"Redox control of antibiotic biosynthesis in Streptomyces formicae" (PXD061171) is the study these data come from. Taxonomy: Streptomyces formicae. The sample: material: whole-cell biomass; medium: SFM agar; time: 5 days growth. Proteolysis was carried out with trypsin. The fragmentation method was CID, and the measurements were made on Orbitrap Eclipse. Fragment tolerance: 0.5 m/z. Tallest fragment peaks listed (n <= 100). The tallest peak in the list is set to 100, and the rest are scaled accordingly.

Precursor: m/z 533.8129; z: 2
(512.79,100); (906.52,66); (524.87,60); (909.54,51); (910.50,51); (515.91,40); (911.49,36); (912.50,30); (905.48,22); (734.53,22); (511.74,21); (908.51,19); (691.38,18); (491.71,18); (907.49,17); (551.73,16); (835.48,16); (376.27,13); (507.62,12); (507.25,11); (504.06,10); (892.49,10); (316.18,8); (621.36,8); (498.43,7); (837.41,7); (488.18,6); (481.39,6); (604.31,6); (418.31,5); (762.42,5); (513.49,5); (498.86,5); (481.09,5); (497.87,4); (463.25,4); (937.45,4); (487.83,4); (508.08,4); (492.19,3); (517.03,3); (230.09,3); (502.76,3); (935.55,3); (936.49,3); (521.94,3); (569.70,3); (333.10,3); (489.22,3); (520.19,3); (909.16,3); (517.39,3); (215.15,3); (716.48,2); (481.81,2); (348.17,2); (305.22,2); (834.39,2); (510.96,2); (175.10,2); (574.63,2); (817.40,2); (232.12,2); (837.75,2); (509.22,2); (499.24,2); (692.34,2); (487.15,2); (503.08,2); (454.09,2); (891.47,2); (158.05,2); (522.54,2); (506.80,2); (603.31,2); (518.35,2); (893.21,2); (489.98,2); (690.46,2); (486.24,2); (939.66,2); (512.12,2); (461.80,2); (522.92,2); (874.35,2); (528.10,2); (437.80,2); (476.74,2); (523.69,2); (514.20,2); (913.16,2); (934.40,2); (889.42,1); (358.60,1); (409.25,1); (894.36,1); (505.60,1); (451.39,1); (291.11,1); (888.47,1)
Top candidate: [+304.2071]-ASGTITGR
Match confidence: near certain, 99%
Mods: a TMTpro tag on the N-terminus; Molecular formula: C38[13C]7H80N12[15N]2O15; Theoretical neutral mass: 1065.6103 Da; Cleavages seen: 6 of 7; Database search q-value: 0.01; From protein: UvrABC system protein A (KY5_0719c, A0A291Q2M3); Taxon: Streptomyces formicae; Order not fixed by the main ion series: G3-T4
Matched peaks: p-H2O++ = 524.87 | b5 = 734.53 | y7 = 691.38 | b6 = 835.48 | b1 = 376.27 | b7 = 892.49 | y3-NH3 = 316.18 | b4 = 621.36 | y6 = 604.31 | b2 = 463.25 | y3 = 333.10 | b5-H2O = 716.48 | a1 = 348.17 | y1 = 175.10 | b6-H2O = 817.40 | y2 = 232.12 | y7 isotope = 692.34